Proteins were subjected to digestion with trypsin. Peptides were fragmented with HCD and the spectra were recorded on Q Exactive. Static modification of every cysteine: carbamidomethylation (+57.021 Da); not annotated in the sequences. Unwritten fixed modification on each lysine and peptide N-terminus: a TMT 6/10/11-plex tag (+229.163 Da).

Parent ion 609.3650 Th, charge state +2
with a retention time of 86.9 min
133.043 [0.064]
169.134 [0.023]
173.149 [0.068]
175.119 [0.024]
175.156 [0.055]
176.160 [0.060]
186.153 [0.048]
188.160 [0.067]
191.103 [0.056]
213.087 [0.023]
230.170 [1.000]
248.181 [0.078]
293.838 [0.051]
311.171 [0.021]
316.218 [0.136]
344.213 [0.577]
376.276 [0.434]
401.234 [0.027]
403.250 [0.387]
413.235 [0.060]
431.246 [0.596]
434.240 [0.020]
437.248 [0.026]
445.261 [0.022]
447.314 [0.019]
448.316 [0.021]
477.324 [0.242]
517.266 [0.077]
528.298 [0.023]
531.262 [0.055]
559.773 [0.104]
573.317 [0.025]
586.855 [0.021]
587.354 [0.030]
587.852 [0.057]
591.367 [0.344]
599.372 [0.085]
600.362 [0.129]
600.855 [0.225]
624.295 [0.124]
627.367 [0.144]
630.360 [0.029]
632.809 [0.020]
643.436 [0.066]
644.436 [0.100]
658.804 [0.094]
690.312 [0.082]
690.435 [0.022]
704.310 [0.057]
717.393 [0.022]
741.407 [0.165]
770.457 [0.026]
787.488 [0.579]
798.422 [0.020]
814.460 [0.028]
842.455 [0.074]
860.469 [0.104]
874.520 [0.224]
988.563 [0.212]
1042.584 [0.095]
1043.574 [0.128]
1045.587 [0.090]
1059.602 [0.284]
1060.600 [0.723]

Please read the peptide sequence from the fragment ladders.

The neutral mass is 1216.715 Da for the 2+ precursor at m/z 609.3650.

y series, read from the C-terminus, starting from water plus a proton (19.018):
y1 376.276: +357.258 = K(+229.16)
y2 477.324: +101.048 = T
y3 591.367: +114.043 = N
y4 690.435: +99.068 = V
y5 787.488: +97.053 = P
y6 874.520: +87.032 = S
MH+ exceeds the last y ion by 343.20, corresponding to N with the terminal +229.16

We read the b series from the N-terminus, starting from a proton (1.007):
b1 344.213: +343.206 = N with the terminal +229.16
b2 431.246: +87.033 = S
b3 528.298: +97.052 = P
b4 627.367: +99.069 = V
b5 741.407: +114.040 = N
b6 842.455: +101.048 = T
Step from the final b ion to the whole peptide (MH+ - H2O): 357.26 = K(+229.16)

The sequence assigned to this spectrum is NSPVNTK, and its computed mass is 1216.718 Da.

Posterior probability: 0.99
Explained peaks:
mz,ion
230.170,intact tag
311.171,internal-PVN
316.218,a1
344.213,b1
376.276,y1
403.250,a2
413.235,b2-H2O
431.246,b2
477.324,y2
528.298,b3
591.367,y3
599.372,a4
600.362,precursor-H2O^2+
600.855,precursor-NH3^2+
627.367,b4
690.435,y4
741.407,b5
770.457,y5-NH3
787.488,y5
814.460,a6
842.455,b6
874.520,y6